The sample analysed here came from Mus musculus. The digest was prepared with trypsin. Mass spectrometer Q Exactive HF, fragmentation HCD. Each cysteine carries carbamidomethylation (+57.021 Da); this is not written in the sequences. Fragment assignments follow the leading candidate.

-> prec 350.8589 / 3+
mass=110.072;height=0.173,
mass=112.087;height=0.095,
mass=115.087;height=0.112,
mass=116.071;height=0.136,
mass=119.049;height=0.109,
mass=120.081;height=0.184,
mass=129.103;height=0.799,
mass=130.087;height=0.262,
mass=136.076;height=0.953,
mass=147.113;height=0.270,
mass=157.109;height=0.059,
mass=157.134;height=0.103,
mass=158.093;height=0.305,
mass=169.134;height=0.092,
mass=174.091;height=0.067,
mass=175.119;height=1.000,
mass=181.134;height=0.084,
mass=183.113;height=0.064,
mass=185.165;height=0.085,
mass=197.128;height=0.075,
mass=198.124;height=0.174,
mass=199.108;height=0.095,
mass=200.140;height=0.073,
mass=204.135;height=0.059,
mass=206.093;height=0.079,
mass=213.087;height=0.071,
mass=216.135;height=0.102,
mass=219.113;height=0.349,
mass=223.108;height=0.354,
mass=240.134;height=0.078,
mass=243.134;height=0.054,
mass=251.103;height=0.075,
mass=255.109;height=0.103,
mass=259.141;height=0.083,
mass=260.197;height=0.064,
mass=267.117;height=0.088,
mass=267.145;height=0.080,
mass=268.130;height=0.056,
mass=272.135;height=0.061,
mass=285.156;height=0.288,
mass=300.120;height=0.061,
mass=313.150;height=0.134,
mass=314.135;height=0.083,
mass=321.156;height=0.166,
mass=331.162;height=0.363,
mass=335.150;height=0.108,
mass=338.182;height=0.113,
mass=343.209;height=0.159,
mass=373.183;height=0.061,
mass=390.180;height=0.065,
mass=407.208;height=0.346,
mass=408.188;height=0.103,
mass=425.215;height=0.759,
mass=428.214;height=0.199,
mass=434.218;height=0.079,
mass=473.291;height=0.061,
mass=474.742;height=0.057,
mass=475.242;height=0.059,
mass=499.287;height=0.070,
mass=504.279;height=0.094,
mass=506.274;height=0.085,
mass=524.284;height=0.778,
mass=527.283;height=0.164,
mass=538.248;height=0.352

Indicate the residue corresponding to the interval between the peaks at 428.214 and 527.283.
A residue mass of 99.068, that of valine (V), matches the observed gap of 99.069.

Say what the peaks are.
175.12: y1
338.18: y2
425.22: y3
524.28: y4
216.14: b2
331.16: b3
428.21: b4
527.28: b5
157.11: y1-H2O
158.09: y1-NH3
321.16: y2-NH3
407.21: y3-H2O
408.19: y3-NH3
506.27: y4-H2O
198.12: b2-H2O
199.11: b2-NH3
313.15: b3-H2O
314.14: b3-NH3
499.29: a5
169.13: int PV-CO
197.13: int PV
213.09: int DP
223.11: int SY-CO
251.10: int SY
300.12: int SDP
112.09: immonium R-NH3
136.08: immonium Y

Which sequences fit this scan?
KSDPVVSYR (confident, 99%)

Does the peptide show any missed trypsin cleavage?
1 found, after K1.

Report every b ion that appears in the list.
b2, b3, b4 and b5.

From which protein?
Elongation factor 2 (Eef2, P58252), residues 572 to 580.